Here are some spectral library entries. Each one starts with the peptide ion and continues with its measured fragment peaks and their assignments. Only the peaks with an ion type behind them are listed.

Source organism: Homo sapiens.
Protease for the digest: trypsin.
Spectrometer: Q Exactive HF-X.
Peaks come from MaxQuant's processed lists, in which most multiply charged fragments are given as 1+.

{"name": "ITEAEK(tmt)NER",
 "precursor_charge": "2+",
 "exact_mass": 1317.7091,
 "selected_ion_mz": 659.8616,
 "msms": [[1318.722, 1.00, "parent+"], [175.119, 0.26, "y(1)+"], [1205.635, 0.21, "y(8)+"], [975.544, 0.17, "y(6)+"], [775.464, 0.11, "y(4)+"], [230.171, 0.09, "tag ion"], [1104.589, 0.08, "y(7)+"], [187.144, 0.06, "a(2)+"], [197.129, 0.05, "b(2)-H2O+"], [1188.610, 0.04, "y(8)-NH3+"], [215.140, 0.04, "b(2)+"], [112.087, 0.03, "Imm-R-NH3"], [326.172, 0.03, "b(3)-H2O+"], [401.179, 0.02, "y(3)-NH3+"], [1087.558, 0.02, "y(7)-NH3+"], [158.093, 0.02, "y(1)-NH3+"], [958.521, 0.02, "y(6)-NH3+"], [304.162, 0.02, "y(2)+"], [758.437, 0.02, "y(4)-NH3+"], [1015.564, 0.02, "b(7)+"], [102.055, 0.02, "Imm-E"], [418.206, 0.02, "y(3)+"], [302.136, 0.01, "int TEA"], [594.316, 0.01, "y(8)-H2O++"], [157.109, 0.01, "y(1)-H2O+"], [887.484, 0.01, "y(5)-NH3+"], [904.508, 0.01, "y(5)+"], [901.522, 0.01, "b(6)+"]]}
Probability correct: 0.99

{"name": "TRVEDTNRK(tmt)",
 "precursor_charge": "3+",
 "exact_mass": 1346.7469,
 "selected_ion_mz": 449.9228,
 "msms": [[1347.758, 1.00, "parent+"], [747.469, 0.69, "y(4)+"], [230.171, 0.58, "tag ion"], [1090.608, 0.50, "y(7)+"], [601.295, 0.47, "b(5)+"], [241.130, 0.25, "b(2)-NH3+"], [376.276, 0.21, "y(1)+"], [112.087, 0.08, "Imm-R-NH3"], [258.157, 0.08, "b(2)+"], [515.351, 0.08, "y(2)-NH3+"], [486.270, 0.07, "b(4)+"], [629.393, 0.07, "y(3)-NH3+"], [431.751, 0.07, "y(5)++"], [315.202, 0.06, "y(3)-NH3++"], [486.748, 0.05, "b(8)++"], [496.774, 0.04, "y(6)++ isotope"], [496.276, 0.04, "y(6)++"], [615.346, 0.03, "y(8)-NH3++"]]}
Probability correct: 0.99

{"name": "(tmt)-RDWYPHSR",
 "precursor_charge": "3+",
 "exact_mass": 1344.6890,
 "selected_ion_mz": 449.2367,
 "msms": [[175.119, 1.00, "y(1)+"], [496.262, 0.94, "y(4)+"], [501.298, 0.89, "b(2)+"], [110.071, 0.86, "Imm-H"], [136.076, 0.80, "Imm-Y"], [822.445, 0.78, "a(4)+"], [230.170, 0.77, "tag ion"], [484.271, 0.48, "b(2)-NH3+"], [850.440, 0.42, "b(4)+"], [158.092, 0.38, "y(1)-NH3+"], [262.151, 0.33, "y(2)+"], [947.492, 0.31, "b(5)+"], [399.209, 0.26, "y(3)+"], [670.350, 0.26, "b(3)-NH3+"], [112.087, 0.20, "Imm-R-NH3"], [248.635, 0.19, "y(4)++"], [687.377, 0.16, "b(3)+"], [245.124, 0.16, "y(2)-NH3+"], [159.092, 0.15, "Imm-W"], [193.639, 0.14, "b(1)++"], [845.404, 0.14, "y(6)+"], [479.235, 0.13, "y(4)-NH3+"], [382.183, 0.09, "y(3)-NH3+"]]}
Probability correct: 0.99

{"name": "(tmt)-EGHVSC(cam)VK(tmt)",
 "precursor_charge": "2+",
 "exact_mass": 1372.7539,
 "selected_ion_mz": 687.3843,
 "msms": [[1373.762, 1.00, "parent+"], [230.170, 0.23, "tag ion"], [722.407, 0.20, "y(4)+"], [553.293, 0.15, "b(3)+"], [376.276, 0.12, "y(1)+"], [652.362, 0.09, "b(4)+"], [359.213, 0.08, "b(1)+"], [821.476, 0.07, "y(5)+"], [525.298, 0.07, "a(3)+"], [1015.559, 0.05, "y(7)+"], [110.071, 0.04, "Imm-H"], [739.393, 0.04, "b(5)+"], [416.234, 0.04, "b(2)+"], [331.218, 0.04, "a(1)+"], [635.374, 0.04, "y(3)+"], [624.368, 0.03, "a(4)+"], [475.344, 0.03, "y(2)+"], [899.426, 0.02, "b(6)+"], [998.496, 0.02, "b(7)+"], [388.239, 0.01, "a(2)+"], [871.430, 0.01, "a(6)+"], [958.536, 0.01, "y(6)+"]]}
Probability correct: 0.99